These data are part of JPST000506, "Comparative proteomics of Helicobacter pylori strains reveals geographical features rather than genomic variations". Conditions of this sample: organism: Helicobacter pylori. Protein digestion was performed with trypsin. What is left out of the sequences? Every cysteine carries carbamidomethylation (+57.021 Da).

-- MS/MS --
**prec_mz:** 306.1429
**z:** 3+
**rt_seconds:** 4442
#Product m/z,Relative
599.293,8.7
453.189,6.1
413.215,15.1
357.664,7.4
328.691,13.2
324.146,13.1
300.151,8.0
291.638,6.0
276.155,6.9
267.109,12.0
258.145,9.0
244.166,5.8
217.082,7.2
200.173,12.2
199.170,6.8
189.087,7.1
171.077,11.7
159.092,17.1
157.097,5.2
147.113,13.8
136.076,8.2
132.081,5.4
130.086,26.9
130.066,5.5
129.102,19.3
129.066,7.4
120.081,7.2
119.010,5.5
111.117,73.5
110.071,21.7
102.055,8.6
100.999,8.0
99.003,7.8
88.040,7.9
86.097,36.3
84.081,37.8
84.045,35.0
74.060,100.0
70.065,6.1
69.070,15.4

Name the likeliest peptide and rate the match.
TTDWHEK
Conf.: 99%

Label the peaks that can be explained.
y1²⁺: 74.06
Imm-E-H2O: 84.05
Imm-K-NH3: 84.08
Imm-D: 88.04
Imm-E: 102.06
Imm-H: 110.07
y1-H2O: 129.10
y2-NH3²⁺: 130.07
y1-NH3: 130.09
y1: 147.11
Imm-W: 159.09
y2-H2O: 258.15
y2: 276.16
y4-NH3²⁺: 291.64
y4²⁺: 300.15
y5²⁺: 357.66
y3: 413.22
internal WHE: 453.19
y4: 599.29

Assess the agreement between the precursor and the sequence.
From the calculated m/z, 306.1435, an error of -1.9 ppm follows.

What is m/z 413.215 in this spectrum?
The ion y3 gives the peak at m/z 413.215; it corresponds to the last 3 residues (HEK), charge 1+.